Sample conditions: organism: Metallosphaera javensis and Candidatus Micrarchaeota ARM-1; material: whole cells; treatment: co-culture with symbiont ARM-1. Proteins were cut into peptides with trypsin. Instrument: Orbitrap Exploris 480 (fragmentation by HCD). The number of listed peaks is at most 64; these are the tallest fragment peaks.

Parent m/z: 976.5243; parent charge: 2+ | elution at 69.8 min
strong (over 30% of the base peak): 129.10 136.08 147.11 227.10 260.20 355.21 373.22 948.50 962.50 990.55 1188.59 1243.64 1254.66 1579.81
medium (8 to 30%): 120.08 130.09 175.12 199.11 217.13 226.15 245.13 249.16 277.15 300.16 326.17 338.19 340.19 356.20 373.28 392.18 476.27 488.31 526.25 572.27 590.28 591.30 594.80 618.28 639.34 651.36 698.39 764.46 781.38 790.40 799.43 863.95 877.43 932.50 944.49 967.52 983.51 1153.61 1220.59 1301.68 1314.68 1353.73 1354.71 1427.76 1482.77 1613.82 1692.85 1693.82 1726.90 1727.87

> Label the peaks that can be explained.
mz,ion
129.10,y1-H2O
130.09,y1-NH3
147.11,y1
199.11,a2
227.10,b2
260.20,y2
300.16,internal-EIG
340.19,b3
476.27,y4
591.30,y5
967.52,p-H2O^2+
1243.64,y11
1314.68,y12
1427.76,y13

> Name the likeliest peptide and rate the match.
PEIGQIAPDVELVDTDLK - 90%

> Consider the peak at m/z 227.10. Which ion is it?
Peak m/z 227.10 -> b2: the first 2 residues (PE), charge 1+.

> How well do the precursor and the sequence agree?
The error is +9.8 ppm, given a calculated m/z of 976.5148.

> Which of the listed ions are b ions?
b2 and b3.